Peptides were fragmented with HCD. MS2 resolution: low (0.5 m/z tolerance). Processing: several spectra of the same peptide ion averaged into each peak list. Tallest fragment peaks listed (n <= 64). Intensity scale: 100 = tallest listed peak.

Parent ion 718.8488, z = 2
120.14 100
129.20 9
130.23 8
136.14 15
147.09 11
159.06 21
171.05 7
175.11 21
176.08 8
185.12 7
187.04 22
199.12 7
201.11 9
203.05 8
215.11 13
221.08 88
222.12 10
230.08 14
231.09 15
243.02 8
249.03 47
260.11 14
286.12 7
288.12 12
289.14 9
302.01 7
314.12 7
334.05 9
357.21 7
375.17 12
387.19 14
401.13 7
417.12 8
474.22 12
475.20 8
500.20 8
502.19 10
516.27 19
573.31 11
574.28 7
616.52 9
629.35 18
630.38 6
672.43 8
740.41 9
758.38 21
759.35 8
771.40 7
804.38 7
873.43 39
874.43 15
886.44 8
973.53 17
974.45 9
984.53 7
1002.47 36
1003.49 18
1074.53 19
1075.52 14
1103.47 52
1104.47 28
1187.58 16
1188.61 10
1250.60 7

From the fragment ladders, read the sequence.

The uncharged mass of the precursor at m/z 718.8488 (2+) is 1435.683 Da.

Reading from the C-terminal end, the y series starts at water plus a proton (19.018):
y1 175.11: +156.09 = R
y2 288.12: +113.01 = L/I
y3 387.19: +99.07 = V
y4 516.27: +129.08 = E
y5 629.35: +113.08 = L/I
y6 758.38: +129.03 = E
y7 873.43: +115.05 = D
y8 1002.47: +129.04 = E
y9 1103.47: +101.00 = T
y10 1250.60: +147.13 = F
What remains between the final y ion and the whole peptide (MH+)? 186.09 = a gap consistent with W, or A + D, or E + G, or S + V

Reading the b ions from the N-terminus, with a proton (1.007) as the start:
b(n) 187.04: +186.03 = a gap consistent with W, or A + D, or E + G, or S + V
b(n) 334.05: +147.01 = F

Together the steps give <gap 186.03>FTEDELEVLR, with each open stretch written as its mass. I and L are not distinguished.

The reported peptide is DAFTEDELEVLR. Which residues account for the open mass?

186.03: DA, 186.064 by calculation
Whole peptide: calculated 1435.683 Da, measured 1435.683.

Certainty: 99%
Interpreted peaks: y1 (175.11); y2 (288.12); y3 (387.19); y4 (516.27); y5 (629.35); y6 (758.38); y7 (873.43); y8 (1002.47); y8(2+) (502.19); y9 (1103.47); y10 (1250.60); b2 (187.04); b3 (334.05); y6-H2O (740.41); y8-H2O (984.53); b4-H2O (417.12); a2 (159.06); Imm-F (120.14); y5 isotope (630.38); y6 isotope (759.35); y7 isotope (874.43); y8 isotope (1003.49); y9 isotope (1104.47)